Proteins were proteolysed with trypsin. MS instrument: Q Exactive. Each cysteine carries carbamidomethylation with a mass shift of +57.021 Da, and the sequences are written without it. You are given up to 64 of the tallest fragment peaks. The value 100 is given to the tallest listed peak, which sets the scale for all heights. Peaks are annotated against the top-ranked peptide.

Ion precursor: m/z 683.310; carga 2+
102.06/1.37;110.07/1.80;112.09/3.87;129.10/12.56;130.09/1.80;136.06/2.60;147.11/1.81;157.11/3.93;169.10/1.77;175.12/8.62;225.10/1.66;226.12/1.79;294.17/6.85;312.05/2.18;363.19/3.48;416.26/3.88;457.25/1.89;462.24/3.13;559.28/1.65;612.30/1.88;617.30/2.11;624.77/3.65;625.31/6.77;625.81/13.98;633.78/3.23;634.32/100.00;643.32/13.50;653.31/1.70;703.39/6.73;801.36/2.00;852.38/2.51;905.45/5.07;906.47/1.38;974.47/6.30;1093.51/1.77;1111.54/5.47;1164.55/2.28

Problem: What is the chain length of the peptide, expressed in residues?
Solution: The peptide has 10 residues.

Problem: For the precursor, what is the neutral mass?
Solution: The neutral mass is 1364.605 Da, from (m/z − 1.00728) × 2.

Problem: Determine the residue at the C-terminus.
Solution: Arginine, R.

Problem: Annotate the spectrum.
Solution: y1 +R = 175.12, y3 +QI = 416.26, y7 = 905.45, b2 +RH = 294.17, y1-H2O = 157.11, y8-H3PO4 = 974.47, y9-H3PO4 = 1111.54, b3-H3PO4 = 363.19, b7-H3PO4 = 852.38, b9-H3PO4 = 1093.51, p-H3PO4++ = 634.32, imm. E = 102.06, imm. H = 110.07, imm. R-NH3 = 112.09

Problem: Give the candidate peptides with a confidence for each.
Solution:
1. RHS[Phospho]MQTEQIR: 98%

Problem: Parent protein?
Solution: Ankyrin repeat domain-containing protein 34A (Ankrd34a, Q5BJT1, Rattus norvegicus), residues 470 to 479; number of other genes with the same peptide: 1.

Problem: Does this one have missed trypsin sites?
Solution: missed=1; after R1.

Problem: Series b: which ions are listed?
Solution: b2.

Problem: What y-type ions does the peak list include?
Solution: y1, y3 and y7.